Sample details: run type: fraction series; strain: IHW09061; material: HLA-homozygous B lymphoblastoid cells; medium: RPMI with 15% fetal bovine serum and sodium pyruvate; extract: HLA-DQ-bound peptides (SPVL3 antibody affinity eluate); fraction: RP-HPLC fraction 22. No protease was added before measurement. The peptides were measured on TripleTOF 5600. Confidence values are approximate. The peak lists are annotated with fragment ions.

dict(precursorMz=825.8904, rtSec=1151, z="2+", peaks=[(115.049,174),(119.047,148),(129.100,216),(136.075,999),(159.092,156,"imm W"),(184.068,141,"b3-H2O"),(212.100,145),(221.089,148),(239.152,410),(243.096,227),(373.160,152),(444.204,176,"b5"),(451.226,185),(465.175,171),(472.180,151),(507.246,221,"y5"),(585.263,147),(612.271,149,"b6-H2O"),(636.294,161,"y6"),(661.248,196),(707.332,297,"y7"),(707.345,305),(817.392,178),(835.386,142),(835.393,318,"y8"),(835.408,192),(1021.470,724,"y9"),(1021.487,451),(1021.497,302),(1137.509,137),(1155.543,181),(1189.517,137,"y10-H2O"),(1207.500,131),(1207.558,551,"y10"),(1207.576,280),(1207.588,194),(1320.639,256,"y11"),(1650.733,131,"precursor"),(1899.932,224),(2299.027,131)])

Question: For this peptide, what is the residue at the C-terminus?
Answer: S, serine.

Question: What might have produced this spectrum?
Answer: GSGELWWQAERASSS
P(correct): 99%

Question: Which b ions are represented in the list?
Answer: b5.

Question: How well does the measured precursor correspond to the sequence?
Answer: From the calculated m/z, 825.8790, an error of +13.8 ppm follows.

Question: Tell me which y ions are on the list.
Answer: y5, y6, y7, y8, y9, y10 and y11.